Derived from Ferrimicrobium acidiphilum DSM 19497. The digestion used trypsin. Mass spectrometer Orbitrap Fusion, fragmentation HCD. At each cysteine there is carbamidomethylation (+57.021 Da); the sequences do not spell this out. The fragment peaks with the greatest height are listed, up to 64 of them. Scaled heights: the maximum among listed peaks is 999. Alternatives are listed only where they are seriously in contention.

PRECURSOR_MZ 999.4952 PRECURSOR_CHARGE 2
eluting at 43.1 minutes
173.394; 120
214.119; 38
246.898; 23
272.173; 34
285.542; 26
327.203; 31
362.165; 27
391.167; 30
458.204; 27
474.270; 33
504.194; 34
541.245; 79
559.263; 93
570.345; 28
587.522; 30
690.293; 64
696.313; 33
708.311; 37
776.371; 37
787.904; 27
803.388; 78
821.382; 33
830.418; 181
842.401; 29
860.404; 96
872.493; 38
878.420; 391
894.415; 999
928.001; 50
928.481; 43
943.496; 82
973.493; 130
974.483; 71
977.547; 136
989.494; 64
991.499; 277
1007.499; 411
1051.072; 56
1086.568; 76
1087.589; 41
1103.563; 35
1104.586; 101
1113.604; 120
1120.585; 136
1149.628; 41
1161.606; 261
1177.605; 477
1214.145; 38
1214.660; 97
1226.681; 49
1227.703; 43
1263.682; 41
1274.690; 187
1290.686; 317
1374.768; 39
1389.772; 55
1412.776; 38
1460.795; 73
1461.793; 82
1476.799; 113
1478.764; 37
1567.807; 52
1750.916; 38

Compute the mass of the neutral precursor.
Result 1996.976 Da; calc: (m/z − 1.00728) × 2.

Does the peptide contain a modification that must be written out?
Reportable modification: yes; oxidation on M17.

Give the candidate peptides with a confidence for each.
TMTGMSVLGLLPTGGYM[Oxidation]PR
Probability: 99%

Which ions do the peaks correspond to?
{"894.415": "y8", "1177.605": "y11", "1007.499": "y9", "878.420": "b9", "1290.686": "y12", "991.499": "b10", "830.418": "y8-CH4SO", "1120.585": "y10", "973.493": "b10-H2O", "1113.604": "y11-CH4SO", "1476.799": "y14", "1104.586": "b11", "860.404": "b9-H2O", "803.388": "b8-H2O", "1086.568": "b11-H2O", "989.494": "y9-H2O", "690.293": "b7-H2O", "1389.772": "y13", "708.311": "b7", "1103.563": "y10-NH3", "504.194": "b5-H2O", "272.173": "y2", "696.313": "y6", "821.382": "b8", "391.167": "b4"}

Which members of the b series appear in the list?
b4, b7, b8, b9, b10 and b11.

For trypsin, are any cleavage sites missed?
Missed sites: 0.

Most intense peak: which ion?
At m/z 894.415 the ion is y8, which denotes the last 8 residues (PTGGYMPR), charge 1+.

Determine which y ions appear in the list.
y2, y6, y8, y9, y10, y11, y12, y13 and y14.